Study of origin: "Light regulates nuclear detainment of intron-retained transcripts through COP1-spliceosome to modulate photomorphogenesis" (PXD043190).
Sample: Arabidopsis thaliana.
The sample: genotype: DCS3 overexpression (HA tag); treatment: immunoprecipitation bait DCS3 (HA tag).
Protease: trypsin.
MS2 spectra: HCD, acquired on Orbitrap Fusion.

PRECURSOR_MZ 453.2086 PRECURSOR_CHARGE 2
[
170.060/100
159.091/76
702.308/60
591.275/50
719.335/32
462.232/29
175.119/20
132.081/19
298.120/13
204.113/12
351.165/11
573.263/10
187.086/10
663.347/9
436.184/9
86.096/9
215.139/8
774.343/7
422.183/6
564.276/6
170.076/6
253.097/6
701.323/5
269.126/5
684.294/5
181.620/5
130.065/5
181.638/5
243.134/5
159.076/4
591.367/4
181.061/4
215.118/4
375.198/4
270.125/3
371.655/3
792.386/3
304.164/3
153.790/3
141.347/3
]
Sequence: WQESAER
Posterior probability: 99%
Competing matches: none found
Modified residues: none | Elemental formula: C38H56N12O14 | Error: -1.4 ppm | Share of listed intensity explained: 55% | Backbone bonds with an ion: 6 of 6 | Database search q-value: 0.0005
Assigned peaks: 159.076 int(SA), 159.091 imm W, 175.119 y1+, 298.120 b2-NH3+, 304.164 y2+, 351.165 y6-H2O++, 375.198 y3+, 462.232 y4+, 573.263 y5-H2O+, 591.275 y5+, 701.323 y6-H2O+, 702.308 y6-NH3+, 719.335 y6+